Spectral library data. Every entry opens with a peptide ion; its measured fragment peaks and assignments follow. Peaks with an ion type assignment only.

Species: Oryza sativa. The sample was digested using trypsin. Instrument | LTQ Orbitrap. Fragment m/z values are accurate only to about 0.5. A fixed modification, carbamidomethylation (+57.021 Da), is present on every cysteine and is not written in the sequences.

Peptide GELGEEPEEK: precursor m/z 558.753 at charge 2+
[300.19 0.09] "b3"
[465.76 0.98] "y8^2"
[486.12 0.25] "b5"
[502.23 0.49] "y4"
[549.90 0.38] "parent-H2O^2"
[597.16 0.08] "b6-H2O"
[613.25 0.06] "y5-H2O"
[615.27 0.24] "b6"
[631.26 0.54] "y5"
[760.15 0.18] "y6"
[799.27 0.06] "y7-H2O"
[817.36 1.00] "y7"
[930.50 0.40] "y8"
[970.44 0.07] "b9"
Confidence in the match: 0.99

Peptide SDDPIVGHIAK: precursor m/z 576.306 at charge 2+
[203.19 0.05] "b2"
[218.16 0.03] "y2"
[318.11 0.14] "b3"
[331.38 0.03] "y3"
[397.21 0.03] "b4-H2O"
[415.25 0.04] "b4"
[417.96 1.00] "y8^2"
[468.38 0.08] "y4"
[475.48 0.76] "y9^2"
[510.19 0.05] "b5-H2O"
[525.30 0.56] "y5"
[526.42 0.10] "y5+i"
[528.15 0.15] "b5"
[567.51 0.18] "parent-H2O^2"
[609.24 0.03] "b6-H2O"
[624.40 0.45] "y6"
[625.44 0.10] "y6+i"
[627.36 0.16] "b6"
[628.47 0.08] "b6+i"
[684.30 0.03] "b7"
[737.46 0.09] "y7"
[821.38 0.05] "b8"
[834.45 0.54] "y8"
[835.54 0.12] "y8+i"
[934.39 0.08] "b9"
[949.49 0.08] "y9"
[1005.37 0.12] "b10"
[1006.50 0.03] "b10+i"
Confidence in the match: 0.99

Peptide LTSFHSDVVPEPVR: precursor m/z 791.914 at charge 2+
[354.35 0.03] "y3-NH3"
[371.36 0.20] "y3"
[372.38 0.04] "y3+i"
[500.46 0.02] "y4"
[568.05 0.23] "y10^2"
[580.47 0.02] "y5-NH3"
[586.28 0.12] "b5"
[587.36 0.02] "b5+i"
[597.40 1.00] "y5"
[598.41 0.14] "y5+i"
[655.39 0.06] "b6-H2O"
[673.29 0.08] "b6"
[685.20 0.18] "y12^2"
[696.48 0.35] "y6"
[697.54 0.07] "y6+i"
[770.30 0.09] "b7-H2O"
[782.94 0.04] "parent-H2O^2"
[859.43 0.02] "a8"
[869.39 0.10] "b8-H2O"
[870.36 0.04] "b8-H2O+i"
[887.45 0.19] "b8"
[888.54 0.05] "b8+i"
[910.60 0.17] "y8"
[911.57 0.05] "y8+i"
[968.39 0.26] "b9-H2O"
[969.41 0.07] "b9-H2O+i"
[986.41 0.44] "b9"
[987.42 0.15] "b9+i"
[997.57 0.47] "y9"
[998.61 0.13] "y9+i"
[1116.68 0.02] "y10-H2O"
[1134.56 0.21] "y10"
[1135.62 0.07] "y10+i"
[1194.63 0.04] "b11-H2O"
[1195.58 0.03] "b11-H2O+i"
[1212.47 0.11] "b11"
[1213.42 0.05] "b11+i"
[1408.78 0.03] "b13"
Confidence in the match: 0.99

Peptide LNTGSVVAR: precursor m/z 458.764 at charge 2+
[246.27 0.02] "y2"
[329.23 0.03] "b3"
[444.43 0.03] "y4"
[449.90 1.00] "parent-H2O^2"
[531.39 0.02] "y5"
[588.43 0.06] "y6"
[689.50 0.15] "y7"
[690.59 0.02] "y7+i"
Confidence in the match: 0.99

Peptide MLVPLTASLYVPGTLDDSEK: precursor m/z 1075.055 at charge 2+
[708.40 0.02] "b7-H2O"
[813.44 0.03] "b8"
[903.70 0.45] "y17^2"
[908.22 0.03] "b9-H2O"
[926.37 0.12] "b9"
[927.34 0.02] "b9+i"
[952.97 0.03] "y18^2"
[961.33 1.00] "y9"
[962.39 0.47] "y9+i"
[1042.46 0.02] "y10-H2O"
[1060.46 0.27] "y10"
[1061.56 0.12] "y10+i"
[1089.40 0.08] "b10"
[1090.41 0.07] "b10+i"
[1188.34 0.40] "b11"
[1189.35 0.25] "b11+i"
[1223.37 0.29] "y11"
[1224.40 0.08] "y11+i"
[1336.37 0.04] "y12"
[1423.44 0.07] "y13"
[1424.51 0.04] "y13+i"
[1494.73 0.06] "y14"
[1805.63 0.03] "y17"
Confidence in the match: 0.99